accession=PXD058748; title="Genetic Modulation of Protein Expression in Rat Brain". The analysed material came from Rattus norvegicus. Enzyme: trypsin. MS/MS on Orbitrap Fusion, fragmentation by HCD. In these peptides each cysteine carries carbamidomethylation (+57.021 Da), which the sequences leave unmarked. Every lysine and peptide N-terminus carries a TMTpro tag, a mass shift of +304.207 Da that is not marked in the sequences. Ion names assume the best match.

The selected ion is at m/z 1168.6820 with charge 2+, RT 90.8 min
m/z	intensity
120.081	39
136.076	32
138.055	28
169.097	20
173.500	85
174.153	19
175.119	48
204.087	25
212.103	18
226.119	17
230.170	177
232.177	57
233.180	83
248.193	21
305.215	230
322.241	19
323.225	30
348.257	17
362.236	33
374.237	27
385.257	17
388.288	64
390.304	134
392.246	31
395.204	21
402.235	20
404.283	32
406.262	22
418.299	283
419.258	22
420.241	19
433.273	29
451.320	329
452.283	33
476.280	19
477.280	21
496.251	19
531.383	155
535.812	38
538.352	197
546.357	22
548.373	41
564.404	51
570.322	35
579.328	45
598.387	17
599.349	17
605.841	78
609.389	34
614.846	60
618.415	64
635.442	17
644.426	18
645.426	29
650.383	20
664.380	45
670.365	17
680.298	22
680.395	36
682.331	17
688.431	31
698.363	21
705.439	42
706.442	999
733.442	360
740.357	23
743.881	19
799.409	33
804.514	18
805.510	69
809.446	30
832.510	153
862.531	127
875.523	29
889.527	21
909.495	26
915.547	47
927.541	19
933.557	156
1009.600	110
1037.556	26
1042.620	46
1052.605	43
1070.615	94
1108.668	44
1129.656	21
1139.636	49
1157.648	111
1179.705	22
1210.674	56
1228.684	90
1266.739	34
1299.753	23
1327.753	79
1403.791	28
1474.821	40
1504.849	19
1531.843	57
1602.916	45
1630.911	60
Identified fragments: y1 +K = 451.320; y2 +S = 538.352; y3 +A = 609.389; y4 +P = 706.442; y5 +V = 805.510; y6 +G = 862.531; y7 +F = 1009.600; y8 +V = 1108.668; y9 +A = 1179.705; y10 +S = 1266.739; y11 +H = 1403.791; y12 +T = 1504.849; b1 +I = 418.299; b2 +L = 531.383; b3 +S = 618.415; b4 +D = 733.442; b5 +V = 832.510; b6 +T = 933.557; b7 +H = 1070.615; b8 +S = 1157.648; b8²⁺ = 579.328; b9 +A = 1228.684; b9²⁺ = 614.846; b10 +V = 1327.753; b10²⁺ = 664.380; b11 +F = 1474.821; b12 +G = 1531.843; b13 +V = 1630.911; y4-H2O = 688.431; b6-H2O = 915.547; b7-H2O = 1052.605; b8-H2O = 1139.636; b8-H2O²⁺ = 570.322; b9-H2O = 1210.674; b9-H2O²⁺ = 605.841; a1 = 390.304; a5 = 804.514; a7 = 1042.620; a8 = 1129.656; a10 = 1299.753; a13 = 1602.916; int(PA) = 169.097; int(HSAV) = 395.204; immonium F = 120.081; whole tag = 305.215
Sequence: ILSDVTHSAVFGVPASK
Match confidence: 0.99
Alternatives: nothing close
Elemental formula: C94[13C]14H176N22[15N]4O30; Monoisotopic mass: 2335.3397 Da; Mass error: +4.2 ppm; Share of listed intensity explained: 73%; Cleavages seen: 16 of 16; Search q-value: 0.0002; Residues whose order the peaks leave open: none